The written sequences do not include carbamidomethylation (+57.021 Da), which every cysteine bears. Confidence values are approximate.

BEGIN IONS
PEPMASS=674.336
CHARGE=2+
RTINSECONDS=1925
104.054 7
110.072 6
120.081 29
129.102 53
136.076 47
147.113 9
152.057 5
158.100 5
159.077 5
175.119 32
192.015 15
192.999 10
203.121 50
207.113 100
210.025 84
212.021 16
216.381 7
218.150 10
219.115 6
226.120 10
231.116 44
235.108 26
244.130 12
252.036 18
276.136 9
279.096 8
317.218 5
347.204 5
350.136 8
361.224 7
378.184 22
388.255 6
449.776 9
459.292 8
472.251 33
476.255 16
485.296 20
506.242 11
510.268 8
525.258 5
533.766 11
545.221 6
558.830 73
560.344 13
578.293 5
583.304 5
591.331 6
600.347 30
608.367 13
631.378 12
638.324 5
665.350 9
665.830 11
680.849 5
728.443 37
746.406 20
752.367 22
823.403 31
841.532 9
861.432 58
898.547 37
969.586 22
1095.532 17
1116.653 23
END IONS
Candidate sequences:
1) [-17.0265]-QAVDKANQYATR (confidence 0.99)
Formula: C57H90N18O20; Monoisotopic mass: 1346.6579 Da; Intensity explained: 16%; Bond coverage: 9 of 11; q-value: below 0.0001; Precursor neutral mass: 1346.657 Da
Matched peaks: imm(Y) (136.076) | y(1) (175.119) | y(3) (347.204) | y(8)^2+ (476.255) | y(4) (510.268) | b(5) (525.258) | y(9)^2+ (533.766) | b(6)-18 (578.293) | y(10)^2+ (583.304) | y(5) (638.324) | prec-17^2+ (665.830) | y(6) (752.367) | y(7) (823.403)
Likely also present: MVFAGIKKPAER (2+), giving b(2) (231.116) | b(3) (378.184) | y(4) (472.251) | b(5) (506.242) | y(5) (600.347) | y(6) (728.443) | y(8) (898.547) | y(9) (969.586) | y(10) (1116.653)

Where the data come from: Digestion of the proteins employed trypsin. Recorded with HCD fragmentation (instrument: Q Exactive HF-X).